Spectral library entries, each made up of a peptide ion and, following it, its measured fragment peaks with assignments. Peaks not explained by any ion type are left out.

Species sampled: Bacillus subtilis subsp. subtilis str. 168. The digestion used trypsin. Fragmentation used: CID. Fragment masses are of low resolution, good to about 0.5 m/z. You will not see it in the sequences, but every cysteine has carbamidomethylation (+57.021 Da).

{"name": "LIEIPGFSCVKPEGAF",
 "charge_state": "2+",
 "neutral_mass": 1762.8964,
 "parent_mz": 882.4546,
 "mz_values": [356.18,441.39,469.27,470.34,520.22,648.42,649.31,705.04,747.50,753.49,769.49,770.63,771.47,857.55,907.49,994.48,995.54,1116.67,1117.68,1141.65,1198.64,1199.61,1244.77,1245.78,1295.66,1296.67,1408.82,1409.79,1537.91,1538.83],
 "intensity_values": [150,63,111,22,74,478,23,150,21,24,43,67,20,26,45,96,33,57,30,27,46,25,74,30,1000,481,45,32,21,16],
 "label": ["b3","a4","b4","b4 isotope","y5","y6","y6 isotope","y13++","y7","b7-NH3","y14++","b7","b7 isotope","b8","y8","y9","y9 isotope","b10","b10 isotope","y10","y11","y11 isotope","b11","b11 isotope","y12","y12 isotope","y13","y13 isotope","y14","y14 isotope"]}
Estimated probability: 0.99